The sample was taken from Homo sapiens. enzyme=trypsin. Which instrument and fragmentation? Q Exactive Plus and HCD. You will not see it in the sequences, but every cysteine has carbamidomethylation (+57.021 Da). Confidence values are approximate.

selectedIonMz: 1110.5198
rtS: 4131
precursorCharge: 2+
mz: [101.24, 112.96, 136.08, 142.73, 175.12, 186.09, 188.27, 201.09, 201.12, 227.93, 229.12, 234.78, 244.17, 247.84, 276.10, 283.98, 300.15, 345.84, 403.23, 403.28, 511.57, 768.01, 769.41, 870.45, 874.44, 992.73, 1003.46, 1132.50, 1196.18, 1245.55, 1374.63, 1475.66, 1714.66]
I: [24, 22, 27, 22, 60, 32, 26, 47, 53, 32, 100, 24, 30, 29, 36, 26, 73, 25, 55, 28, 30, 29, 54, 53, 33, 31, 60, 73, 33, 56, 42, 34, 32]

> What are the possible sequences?
DIALGM[+15.9949]QTEIEEQDDILDR (almost certain, 99%)

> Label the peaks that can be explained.
175.12 y1 +R; 403.23 y3 +LD; 1003.46 y8; 1132.50 y9 +E; 1374.63 y11 +EI; 229.12 b2 +DI; 300.15 b3 +A; 201.12 a2; 276.10 internal-M[+15.9949]Q

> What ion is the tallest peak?
What appears at m/z 229.12 is b2, namely the first 2 residues (DI), charge 1+.